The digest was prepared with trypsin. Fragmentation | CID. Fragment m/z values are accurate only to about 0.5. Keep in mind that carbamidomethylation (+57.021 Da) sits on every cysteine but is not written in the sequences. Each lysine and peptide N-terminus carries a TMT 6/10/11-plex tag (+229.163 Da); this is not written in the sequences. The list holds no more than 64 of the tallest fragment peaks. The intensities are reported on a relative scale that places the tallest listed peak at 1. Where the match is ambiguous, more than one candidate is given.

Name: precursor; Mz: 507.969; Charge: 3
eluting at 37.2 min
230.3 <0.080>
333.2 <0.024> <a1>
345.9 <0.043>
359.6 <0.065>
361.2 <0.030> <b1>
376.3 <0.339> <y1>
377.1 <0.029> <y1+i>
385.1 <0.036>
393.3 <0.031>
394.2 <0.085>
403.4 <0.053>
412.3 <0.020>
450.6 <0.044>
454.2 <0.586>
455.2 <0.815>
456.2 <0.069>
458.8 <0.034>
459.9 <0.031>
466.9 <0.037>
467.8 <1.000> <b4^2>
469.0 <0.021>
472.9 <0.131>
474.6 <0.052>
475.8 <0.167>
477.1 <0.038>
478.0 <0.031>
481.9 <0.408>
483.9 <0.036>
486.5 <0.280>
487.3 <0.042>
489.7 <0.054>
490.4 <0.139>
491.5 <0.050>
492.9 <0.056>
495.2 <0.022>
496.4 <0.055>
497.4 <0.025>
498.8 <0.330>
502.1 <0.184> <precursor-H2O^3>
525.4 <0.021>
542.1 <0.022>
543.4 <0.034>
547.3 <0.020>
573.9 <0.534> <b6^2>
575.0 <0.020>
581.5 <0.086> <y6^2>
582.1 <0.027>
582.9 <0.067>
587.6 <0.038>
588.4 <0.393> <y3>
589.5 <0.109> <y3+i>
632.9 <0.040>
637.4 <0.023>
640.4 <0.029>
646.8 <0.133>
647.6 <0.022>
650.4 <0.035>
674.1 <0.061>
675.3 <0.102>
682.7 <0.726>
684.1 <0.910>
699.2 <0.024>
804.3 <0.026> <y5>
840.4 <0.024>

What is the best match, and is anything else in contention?
  MKSEPDK (99%)